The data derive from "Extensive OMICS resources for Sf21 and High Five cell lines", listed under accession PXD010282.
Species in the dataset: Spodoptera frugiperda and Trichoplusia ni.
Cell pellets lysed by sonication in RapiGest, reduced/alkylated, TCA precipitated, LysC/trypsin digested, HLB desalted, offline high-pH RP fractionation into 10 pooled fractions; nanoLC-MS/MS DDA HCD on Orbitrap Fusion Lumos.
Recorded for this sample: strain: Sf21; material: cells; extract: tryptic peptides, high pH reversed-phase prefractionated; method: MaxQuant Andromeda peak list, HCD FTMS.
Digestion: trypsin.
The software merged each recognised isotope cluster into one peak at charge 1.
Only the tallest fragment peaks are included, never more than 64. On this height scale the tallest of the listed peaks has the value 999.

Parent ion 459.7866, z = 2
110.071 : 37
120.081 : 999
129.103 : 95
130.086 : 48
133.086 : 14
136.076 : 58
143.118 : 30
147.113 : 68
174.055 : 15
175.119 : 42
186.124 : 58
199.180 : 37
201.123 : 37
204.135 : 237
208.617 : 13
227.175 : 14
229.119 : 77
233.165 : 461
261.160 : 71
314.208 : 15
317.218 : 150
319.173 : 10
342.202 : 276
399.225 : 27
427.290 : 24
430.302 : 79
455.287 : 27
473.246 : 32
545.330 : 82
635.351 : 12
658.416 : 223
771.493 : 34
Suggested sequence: FLLDLLGK
Conf.: 0.99
Calculated monoisotopic mass: 917.5586 Da
Precursor mass error: +0.0 ppm
Intensity explained: 91%
Cleavages seen: 7 of 7
Peaks accounted for:
m/z 147.11: y1+
m/z 204.14: y2+
m/z 317.22: y3+
m/z 430.30: y4+
m/z 545.33: y5+
m/z 658.42: y6+
m/z 771.49: y7+
m/z 261.16: b2+
m/z 129.10: y1-H2O+
m/z 130.09: y1-NH3+
m/z 186.12: y2-H2O+
m/z 233.17: a2+
m/z 199.18: internal LL-CO
m/z 201.12: internal LD-CO
m/z 227.18: internal LL
m/z 229.12: internal LD
m/z 342.20: internal LLD
m/z 399.23: internal DLLG
m/z 455.29: internal LLDL
m/z 120.08: F immonium